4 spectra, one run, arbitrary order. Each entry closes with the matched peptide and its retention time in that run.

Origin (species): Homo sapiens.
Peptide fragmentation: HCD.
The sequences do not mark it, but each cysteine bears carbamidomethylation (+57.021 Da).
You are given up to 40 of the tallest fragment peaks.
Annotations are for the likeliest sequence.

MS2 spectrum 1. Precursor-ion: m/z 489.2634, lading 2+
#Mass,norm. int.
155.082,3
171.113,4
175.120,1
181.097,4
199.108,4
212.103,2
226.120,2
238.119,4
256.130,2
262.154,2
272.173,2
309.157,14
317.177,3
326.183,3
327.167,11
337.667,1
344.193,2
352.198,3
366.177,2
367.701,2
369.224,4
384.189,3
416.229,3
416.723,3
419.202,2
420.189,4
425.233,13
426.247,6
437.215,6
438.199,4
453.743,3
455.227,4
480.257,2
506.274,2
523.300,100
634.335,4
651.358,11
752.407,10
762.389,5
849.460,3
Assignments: 175.120 y(1); 272.173 y(2); 369.224 y(3); 426.247 y(4); 523.300 y(5); 262.154 y(5)++; 651.358 y(6); 326.183 y(6)++; 752.407 y(7); 849.460 y(8); 425.233 y(8)++; 453.743 y(9)++; 226.120 b(3); 327.167 b(4); 455.227 b(5); 352.198 y(3)-NH3; 506.274 y(5)-NH3; 634.335 y(6)-NH3; 367.701 y(7)-H2O++; 416.229 y(8)-H2O++; 416.723 y(8)-NH3++; 309.157 b(4)-H2O; 437.215 b(5)-H2O; 438.199 b(5)-NH3; 480.257 precursor-H2O++; 155.082 int GP; 171.113 int PT-CO; 181.097 int PT-H2O; 199.108 int PT; 238.119 int GPT-H2O; 256.130 int GPT; 384.189 int GPTQ
Best candidate: AGPTQPGPPR - confident
Elution time: 23.3 minutes

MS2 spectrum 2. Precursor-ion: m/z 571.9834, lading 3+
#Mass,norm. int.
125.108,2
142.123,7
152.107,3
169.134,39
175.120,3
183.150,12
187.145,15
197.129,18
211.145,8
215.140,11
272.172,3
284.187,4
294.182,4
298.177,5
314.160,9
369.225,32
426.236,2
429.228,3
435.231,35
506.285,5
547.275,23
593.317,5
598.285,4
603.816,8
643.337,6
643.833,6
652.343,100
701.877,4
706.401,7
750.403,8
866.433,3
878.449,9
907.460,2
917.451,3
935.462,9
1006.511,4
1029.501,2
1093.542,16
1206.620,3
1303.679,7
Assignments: 175.120 y(1); 272.172 y(2); 369.225 y(3); 506.285 y(4); 593.317 y(5); 706.401 y(6); 878.449 y(8); 1006.511 y(9); 1093.542 y(10); 547.275 y(10)++; 1206.620 y(11); 603.816 y(11)++; 1303.679 y(12); 652.343 y(12)++; 701.877 y(13)++; 750.403 y(14)++; 215.140 b(2); 643.337 y(12)-H2O++; 643.833 y(12)-NH3++; 197.129 b(2)-H2O; 294.182 b(3)-H2O; 187.145 a(2); 183.150 int PL-CO; 211.145 int PL; 298.177 int TPV; 426.236 int PLSQ; 598.285 int PLSQGD
Best candidate: LTPVPLSQGDLSHPPR - confident
Elution time: 40.5 minutes

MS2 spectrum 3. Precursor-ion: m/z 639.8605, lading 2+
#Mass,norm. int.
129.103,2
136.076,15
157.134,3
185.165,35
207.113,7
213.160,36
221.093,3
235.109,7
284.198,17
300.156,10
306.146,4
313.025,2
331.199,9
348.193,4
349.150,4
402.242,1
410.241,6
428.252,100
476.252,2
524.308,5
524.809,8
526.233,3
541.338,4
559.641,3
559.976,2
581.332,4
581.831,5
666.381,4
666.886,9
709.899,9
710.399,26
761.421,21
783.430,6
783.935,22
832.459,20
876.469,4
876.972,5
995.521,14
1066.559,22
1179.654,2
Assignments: 331.199 y(3); 428.252 y(4); 541.338 y(5); 761.421 y(7); 832.459 y(8); 995.521 y(9); 1066.559 y(10); 1179.654 y(11); 213.160 b(2); 284.198 b(3); 129.103 y(1)-H2O; 410.241 y(4)-H2O; 524.308 y(5)-NH3; 185.165 a(2); 207.113 int AY-CO; 221.093 int GY; 235.109 int AY; 306.146 int AYA; 348.193 int LAY; 136.076 Y immonium
Best candidate: VLAYAGYIPPSK - confident
Elution time: 41.8 minutes

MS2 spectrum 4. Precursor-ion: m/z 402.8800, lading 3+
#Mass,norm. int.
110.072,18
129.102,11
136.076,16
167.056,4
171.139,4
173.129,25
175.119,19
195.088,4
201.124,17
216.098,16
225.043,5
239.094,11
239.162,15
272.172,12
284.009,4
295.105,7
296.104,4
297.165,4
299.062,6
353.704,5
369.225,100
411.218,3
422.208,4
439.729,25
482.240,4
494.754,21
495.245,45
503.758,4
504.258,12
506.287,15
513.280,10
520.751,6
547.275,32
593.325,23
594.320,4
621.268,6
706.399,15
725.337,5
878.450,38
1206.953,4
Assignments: 175.119 y(1); 272.172 y(2); 369.225 y(3); 506.287 y(4); 297.165 y(5)++; 706.399 y(6); 353.704 y(6)++; 411.218 y(7)++; 878.450 y(8); 439.729 y(8)++; 503.758 y(9)++; 547.275 y(10)++; 201.124 b(2); 494.754 y(9)-H2O++; 495.245 y(9)-NH3++; 173.129 a(2); 216.098 int SQ; 110.072 H immonium
Best candidate: LSQGDLSHPPR - confident
Elution time: 27.3 minutes